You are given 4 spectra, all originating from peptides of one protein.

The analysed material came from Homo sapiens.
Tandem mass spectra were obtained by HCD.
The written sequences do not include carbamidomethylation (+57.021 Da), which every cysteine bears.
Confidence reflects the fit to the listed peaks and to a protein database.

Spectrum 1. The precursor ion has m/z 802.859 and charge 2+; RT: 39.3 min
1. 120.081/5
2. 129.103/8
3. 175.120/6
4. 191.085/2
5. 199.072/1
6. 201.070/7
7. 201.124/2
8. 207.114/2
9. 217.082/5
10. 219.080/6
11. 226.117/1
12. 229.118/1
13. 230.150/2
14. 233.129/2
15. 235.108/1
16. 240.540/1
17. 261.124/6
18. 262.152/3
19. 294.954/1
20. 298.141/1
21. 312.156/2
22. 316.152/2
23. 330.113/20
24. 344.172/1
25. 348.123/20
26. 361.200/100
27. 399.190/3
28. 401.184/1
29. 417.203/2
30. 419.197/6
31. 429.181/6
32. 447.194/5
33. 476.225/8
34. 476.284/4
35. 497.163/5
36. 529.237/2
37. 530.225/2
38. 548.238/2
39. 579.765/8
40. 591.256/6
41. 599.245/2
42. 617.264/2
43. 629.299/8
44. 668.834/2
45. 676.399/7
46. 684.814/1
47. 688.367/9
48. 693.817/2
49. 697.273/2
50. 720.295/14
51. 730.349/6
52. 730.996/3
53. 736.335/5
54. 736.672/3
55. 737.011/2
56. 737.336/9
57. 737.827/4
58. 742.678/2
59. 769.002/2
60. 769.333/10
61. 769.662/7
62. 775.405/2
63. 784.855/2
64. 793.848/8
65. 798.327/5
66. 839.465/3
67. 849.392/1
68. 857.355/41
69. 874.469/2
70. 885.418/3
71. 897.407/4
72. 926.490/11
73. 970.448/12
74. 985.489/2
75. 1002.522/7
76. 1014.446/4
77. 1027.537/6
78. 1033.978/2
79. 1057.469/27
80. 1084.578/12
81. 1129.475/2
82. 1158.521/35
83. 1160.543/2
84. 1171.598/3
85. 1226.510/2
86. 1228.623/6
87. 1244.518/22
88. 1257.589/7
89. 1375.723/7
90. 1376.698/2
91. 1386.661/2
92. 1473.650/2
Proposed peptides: {"MSEVTSLHEDDWR": "secure"}
Marked peaks:
175.120 y1 +R
361.200 y2 +W
476.225 y3 +D
591.256 y4 +D
720.295 y5 +E
857.355 y6 +H
429.181 y6 2+
970.448 y7 +L
1057.469 y8 +S
529.237 y8 2+
1158.521 y9 +T
579.765 y9 2+
1257.589 y10 +V
629.299 y10 2+
693.817 y11 2+ +E
1473.650 y12 +S
737.336 y12 2+
219.080 b2 +MS
348.123 b3 +E
447.194 b4 +V
548.238 b5 +T
885.418 b8 +SLH
1014.446 b9 +E
1129.475 b10 +D
1244.518 b11 +D
344.172 y2-NH3
684.814 y11-H2O 2+
201.070 b2-H2O
330.113 b3-H2O
530.225 b5-H2O
617.264 b6-H2O
730.349 b7-H2O
1226.510 b11-H2O
191.085 a2
419.197 a4
793.848 parent-H2O 2+
199.072 int(SE-H2O)
201.124 int(VT)
217.082 int(SE)
229.118 int(EV)
298.141 int(SEV-H2O)
316.152 int(SEV)
497.163 int(HEDD)

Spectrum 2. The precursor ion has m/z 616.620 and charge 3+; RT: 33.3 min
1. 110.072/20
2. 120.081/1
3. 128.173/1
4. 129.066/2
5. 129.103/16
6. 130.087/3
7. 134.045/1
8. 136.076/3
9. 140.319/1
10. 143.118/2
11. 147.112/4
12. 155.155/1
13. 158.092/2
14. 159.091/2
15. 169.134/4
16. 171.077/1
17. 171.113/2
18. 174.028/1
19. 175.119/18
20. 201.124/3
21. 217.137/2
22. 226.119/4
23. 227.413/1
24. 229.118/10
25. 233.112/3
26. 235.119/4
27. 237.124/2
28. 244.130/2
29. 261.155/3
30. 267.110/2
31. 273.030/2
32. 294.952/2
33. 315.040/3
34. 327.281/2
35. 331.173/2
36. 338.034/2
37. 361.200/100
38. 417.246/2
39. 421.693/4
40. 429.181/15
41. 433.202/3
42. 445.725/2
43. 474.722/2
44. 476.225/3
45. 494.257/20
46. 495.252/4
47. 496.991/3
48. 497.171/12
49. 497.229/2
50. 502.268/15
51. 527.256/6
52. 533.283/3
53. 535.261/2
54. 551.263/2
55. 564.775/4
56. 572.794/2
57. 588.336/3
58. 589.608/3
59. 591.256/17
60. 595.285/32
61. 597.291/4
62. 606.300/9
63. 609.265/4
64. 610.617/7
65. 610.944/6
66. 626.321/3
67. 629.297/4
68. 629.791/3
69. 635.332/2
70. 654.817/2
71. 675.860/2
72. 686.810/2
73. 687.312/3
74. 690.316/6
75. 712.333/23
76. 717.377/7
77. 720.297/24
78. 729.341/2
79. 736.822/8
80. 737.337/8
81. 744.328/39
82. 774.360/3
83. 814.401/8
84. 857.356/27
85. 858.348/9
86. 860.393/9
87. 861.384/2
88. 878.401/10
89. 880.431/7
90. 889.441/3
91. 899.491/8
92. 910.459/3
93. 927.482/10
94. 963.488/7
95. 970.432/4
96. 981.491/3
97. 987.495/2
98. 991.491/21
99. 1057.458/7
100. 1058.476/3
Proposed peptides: {"RAM[Oxidation]SEVTSLHEDDWR": "secure"}
Marked peaks:
175.119 y1 +R
361.200 y2 +W
476.225 y3 +D
720.297 y5 +ED
857.356 y6 +H
429.181 y6 2+
970.432 y7 +L
1057.458 y8 +S
737.337 y12 2+
591.256 b5
690.316 b6 +V
878.401 b8 +TS
991.491 b9 +L
564.775 b10 2+ +H
629.297 b11 2+ +E
686.810 b12 2+ +D
744.328 b13 2+ +D
158.092 y1-NH3
527.256 b5-CH4SO
626.321 b6-CH4SO
774.360 b7-NH3
814.401 b8-CH4SO
860.393 b8-H2O
861.384 b8-NH3
963.488 a9
595.285 parent-CH4SO 3+
610.617 parent-H2O 3+
610.944 parent-NH3 3+
201.124 int(VT)
229.118 int(EV)
267.110 int(HE)
110.072 imm. H
159.091 imm. W
687.312 b12 2+ isotope

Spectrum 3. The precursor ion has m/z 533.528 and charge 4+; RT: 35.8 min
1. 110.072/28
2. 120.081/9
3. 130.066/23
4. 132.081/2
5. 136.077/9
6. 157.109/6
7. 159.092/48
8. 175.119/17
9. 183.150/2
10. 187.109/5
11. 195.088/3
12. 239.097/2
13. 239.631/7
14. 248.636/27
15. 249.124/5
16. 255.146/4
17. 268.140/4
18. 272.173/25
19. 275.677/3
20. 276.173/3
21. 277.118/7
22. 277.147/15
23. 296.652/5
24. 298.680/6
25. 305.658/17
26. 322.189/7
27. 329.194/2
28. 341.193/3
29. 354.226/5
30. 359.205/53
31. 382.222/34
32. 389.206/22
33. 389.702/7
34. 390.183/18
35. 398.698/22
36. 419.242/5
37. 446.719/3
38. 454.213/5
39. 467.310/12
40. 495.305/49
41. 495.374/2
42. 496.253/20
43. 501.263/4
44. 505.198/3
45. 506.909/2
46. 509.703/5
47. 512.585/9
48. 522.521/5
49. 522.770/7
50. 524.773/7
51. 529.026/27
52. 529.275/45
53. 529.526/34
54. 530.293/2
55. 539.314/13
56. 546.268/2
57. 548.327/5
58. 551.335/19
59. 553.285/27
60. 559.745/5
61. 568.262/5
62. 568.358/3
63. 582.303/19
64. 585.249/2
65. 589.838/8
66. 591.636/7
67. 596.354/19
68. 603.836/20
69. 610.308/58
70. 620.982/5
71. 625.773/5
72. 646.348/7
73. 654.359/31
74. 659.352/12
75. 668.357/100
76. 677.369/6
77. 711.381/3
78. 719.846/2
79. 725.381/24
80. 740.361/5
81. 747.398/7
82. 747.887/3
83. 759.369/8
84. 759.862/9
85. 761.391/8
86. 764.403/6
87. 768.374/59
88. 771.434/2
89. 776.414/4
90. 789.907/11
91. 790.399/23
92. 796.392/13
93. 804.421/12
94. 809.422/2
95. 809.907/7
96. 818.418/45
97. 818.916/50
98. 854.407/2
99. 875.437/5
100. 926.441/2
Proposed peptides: {"RGPALTPIRDEEWGGHSPR": "secure"}
Marked peaks:
175.119 y1 +R
272.173 y2 +P
359.205 y3 +S
248.636 y4 2+ +H
553.285 y5 +G
277.147 y5 2+
610.308 y6 +G
305.658 y6 2+
796.392 y7 +W
398.698 y7 2+
585.249 y10 2+ +DEE
719.846 y12 2+ +IR
768.374 y13 2+ +P
512.585 y13 3+
546.268 y14 3+ +T
875.437 y15 2+ +L
382.222 b4
495.305 b5 +L
596.354 b6 +T
298.680 b6 2+
539.314 b10 2+
603.836 b11 2+ +E
668.357 b12 2+ +E
761.391 b13 2+ +W
789.907 b14 2+ +G
818.418 b15 2+ +G
591.636 b16 3+ +H
157.109 y1-H2O
255.146 y2-NH3
341.193 y3-H2O
239.631 y4-H2O 2+
268.140 y5-H2O 2+
296.652 y6-H2O 2+
390.183 y7-NH3 2+
454.213 y8-H2O 2+
759.369 y13-H2O 2+
759.862 y13-NH3 2+
659.352 b12-H2O 2+
809.907 b15-NH3 2+
354.226 a4
467.310 a5
568.358 a6
529.026 parent-H2O 4+
529.275 parent-NH3 4+
195.088 int(GH)
740.361 int(PIRDEE)
110.072 imm. H
159.092 imm. W
529.526 parent-NH3 4+ isotope
818.916 b15 2+ isotope

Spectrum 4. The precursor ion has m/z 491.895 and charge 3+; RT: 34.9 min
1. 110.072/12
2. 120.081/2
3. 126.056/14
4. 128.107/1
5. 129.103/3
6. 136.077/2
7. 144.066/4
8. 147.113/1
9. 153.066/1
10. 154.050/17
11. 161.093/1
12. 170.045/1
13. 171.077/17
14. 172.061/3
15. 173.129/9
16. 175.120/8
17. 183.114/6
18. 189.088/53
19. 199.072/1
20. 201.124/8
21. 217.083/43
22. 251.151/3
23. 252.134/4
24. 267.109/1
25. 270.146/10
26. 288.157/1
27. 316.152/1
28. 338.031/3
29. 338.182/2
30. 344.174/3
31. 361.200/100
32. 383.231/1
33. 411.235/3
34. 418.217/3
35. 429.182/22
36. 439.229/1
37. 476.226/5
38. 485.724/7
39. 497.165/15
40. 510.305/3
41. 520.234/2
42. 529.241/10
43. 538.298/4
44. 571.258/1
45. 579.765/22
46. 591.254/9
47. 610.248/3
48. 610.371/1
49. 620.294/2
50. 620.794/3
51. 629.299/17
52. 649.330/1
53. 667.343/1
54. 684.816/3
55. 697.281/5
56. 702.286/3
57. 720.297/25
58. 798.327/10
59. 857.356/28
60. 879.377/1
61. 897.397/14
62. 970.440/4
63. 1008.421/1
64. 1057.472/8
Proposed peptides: {"SEVTSLHEDDWR": "secure"}
Marked peaks:
175.120 y1 +R
361.200 y2 +W
476.226 y3 +D
591.254 y4 +D
720.297 y5 +E
857.356 y6 +H
429.182 y6 2+
970.440 y7 +L
485.724 y7 2+
1057.472 y8 +S
529.241 y8 2+
579.765 y9 2+ +T
629.299 y10 2+ +V
217.083 b2 +SE
316.152 b3 +V
344.174 y2-NH3
702.286 y5-H2O
520.234 y8-H2O 2+
620.294 y10-H2O 2+
684.816 y11-H2O 2+
199.072 b2-H2O
189.088 a2
288.157 a3
173.129 int(VT-CO)
183.114 int(VT-H2O)
201.124 int(VT)
251.151 int(LH)
267.109 int(HE)
338.182 int(SLH)
439.229 int(TSLH)
497.165 int(HEDD)
110.072 imm. H
620.794 y10-H2O 2+ isotope

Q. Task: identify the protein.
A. Lipolysis-stimulated lipoprotein receptor (LSR, Q86X29).

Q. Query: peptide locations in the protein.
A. RAMSEVTSLHEDDWR (429-443), MSEVTSLHEDDWR (431-443), SEVTSLHEDDWR (432-443), RGPALTPIRDEEWGGHSPR (448-466).

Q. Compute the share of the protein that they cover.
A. Covered: 34 of 649 residues = 5%.